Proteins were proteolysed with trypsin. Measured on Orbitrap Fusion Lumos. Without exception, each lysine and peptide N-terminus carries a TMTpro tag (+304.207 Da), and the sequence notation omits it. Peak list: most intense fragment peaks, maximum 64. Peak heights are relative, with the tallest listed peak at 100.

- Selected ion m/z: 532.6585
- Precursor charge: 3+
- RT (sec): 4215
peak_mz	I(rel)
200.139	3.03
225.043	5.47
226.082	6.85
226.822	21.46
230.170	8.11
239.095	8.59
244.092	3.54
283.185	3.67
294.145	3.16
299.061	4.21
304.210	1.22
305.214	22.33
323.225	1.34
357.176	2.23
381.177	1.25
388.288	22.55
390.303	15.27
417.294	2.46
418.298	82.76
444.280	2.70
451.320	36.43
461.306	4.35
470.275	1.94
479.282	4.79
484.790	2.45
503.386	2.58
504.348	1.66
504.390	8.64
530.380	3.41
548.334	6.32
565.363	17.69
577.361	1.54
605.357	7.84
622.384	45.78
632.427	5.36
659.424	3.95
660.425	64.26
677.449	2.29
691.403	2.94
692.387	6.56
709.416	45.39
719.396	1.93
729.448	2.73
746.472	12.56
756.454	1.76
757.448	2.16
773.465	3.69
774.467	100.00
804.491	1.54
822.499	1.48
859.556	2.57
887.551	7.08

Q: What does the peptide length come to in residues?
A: The peptide is 9 residues long.

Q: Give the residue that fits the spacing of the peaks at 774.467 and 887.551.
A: Gap of 113.084 observed, consistent with residue mass 113.084 for leucine or isoleucine (L/I).

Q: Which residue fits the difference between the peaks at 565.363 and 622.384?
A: Subtraction gives 57.021, which matches the residue mass of glycine (G) (57.021).

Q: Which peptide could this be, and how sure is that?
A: ILENLSGNK, 0.99

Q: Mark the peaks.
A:
m/z 226.082: internal EN-H2O
m/z 244.092: internal EN
m/z 283.185: y2++
m/z 305.214: tag ion
m/z 357.176: internal LEN
m/z 390.303: a1+
m/z 418.298: b1+
m/z 451.320: y1+
m/z 503.386: a2+
m/z 548.334: y2-NH3+
m/z 565.363: y2+
m/z 605.357: y3-NH3+
m/z 622.384: y3+
m/z 632.427: a3+
m/z 660.425: b3+
m/z 691.403: y4-H2O+
m/z 692.387: y4-NH3+
m/z 709.416: y4+
m/z 746.472: a4+
m/z 756.454: b4-H2O+
m/z 757.448: b4-NH3+
m/z 774.467: b4+
m/z 804.491: y5-H2O+
m/z 822.499: y5+
m/z 859.556: a5+
m/z 887.551: b5+

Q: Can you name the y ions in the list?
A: y1, y2, y3, y4 and y5.

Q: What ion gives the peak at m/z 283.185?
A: m/z 283.185 is y2++: the last 2 residues (NK), charge 2+.

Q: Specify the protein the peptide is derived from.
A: Putative actin-binding protein (Bd0697, Q6MPZ1), residues 22 to 30.